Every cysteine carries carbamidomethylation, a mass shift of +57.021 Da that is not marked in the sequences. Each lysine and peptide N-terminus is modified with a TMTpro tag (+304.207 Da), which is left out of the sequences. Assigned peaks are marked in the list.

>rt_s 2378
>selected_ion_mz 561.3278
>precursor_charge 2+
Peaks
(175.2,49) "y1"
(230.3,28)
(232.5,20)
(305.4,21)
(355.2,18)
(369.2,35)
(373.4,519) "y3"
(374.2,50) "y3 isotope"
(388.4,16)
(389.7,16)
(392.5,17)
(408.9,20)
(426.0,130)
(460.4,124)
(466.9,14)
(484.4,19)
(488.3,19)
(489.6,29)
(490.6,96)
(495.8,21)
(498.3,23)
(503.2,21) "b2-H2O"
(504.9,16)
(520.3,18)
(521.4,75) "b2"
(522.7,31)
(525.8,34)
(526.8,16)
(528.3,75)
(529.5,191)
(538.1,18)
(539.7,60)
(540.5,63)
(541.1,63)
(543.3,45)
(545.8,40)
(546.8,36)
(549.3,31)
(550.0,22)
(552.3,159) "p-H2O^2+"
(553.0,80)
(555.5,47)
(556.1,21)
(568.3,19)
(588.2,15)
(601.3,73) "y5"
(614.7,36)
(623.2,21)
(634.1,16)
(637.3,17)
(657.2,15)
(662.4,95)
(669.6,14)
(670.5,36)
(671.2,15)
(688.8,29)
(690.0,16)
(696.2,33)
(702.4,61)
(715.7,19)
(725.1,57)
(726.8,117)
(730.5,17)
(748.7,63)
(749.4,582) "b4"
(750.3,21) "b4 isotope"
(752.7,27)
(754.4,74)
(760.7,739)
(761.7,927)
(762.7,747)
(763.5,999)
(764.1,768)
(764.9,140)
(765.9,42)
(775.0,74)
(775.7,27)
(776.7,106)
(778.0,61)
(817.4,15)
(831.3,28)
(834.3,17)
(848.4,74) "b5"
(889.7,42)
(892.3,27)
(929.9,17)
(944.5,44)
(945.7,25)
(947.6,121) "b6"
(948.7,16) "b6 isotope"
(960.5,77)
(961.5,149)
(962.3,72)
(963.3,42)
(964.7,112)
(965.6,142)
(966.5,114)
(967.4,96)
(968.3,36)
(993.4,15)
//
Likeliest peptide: SELDVVR
Posterior probability: 0.90
Modifications: only the fixed ones | Formula: C42[13C]7H85N11[15N]2O16 | Theoretical neutral mass: 1120.6413 Da | Precursor mass error: -0.2 ppm | Cleavages seen: 4 of 6 | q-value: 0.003 | Species: Homo sapiens | Precursor neutral mass: 1120.641 Da | Order not fixed by the main ion series: S1-E2, L3-D4

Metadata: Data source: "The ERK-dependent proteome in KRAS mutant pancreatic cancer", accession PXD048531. Source species: Homo sapiens. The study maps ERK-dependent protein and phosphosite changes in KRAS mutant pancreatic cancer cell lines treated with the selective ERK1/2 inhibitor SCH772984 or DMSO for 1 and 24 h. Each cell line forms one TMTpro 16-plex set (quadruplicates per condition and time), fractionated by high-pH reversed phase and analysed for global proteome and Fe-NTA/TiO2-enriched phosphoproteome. Sample details: material: cultured cells; health: pancreatic ductal adenocarcinoma (KRAS mutant); extract: total peptides (global proteome); multiplexed conditions: SCH772984 1 uM vs vehicle (DMSO), 1 h and 24 h; fraction: 8. Cleaved with trypsin. Instrument: Orbitrap Fusion Lumos, CID. Fragment m/z values are accurate only to about 0.5.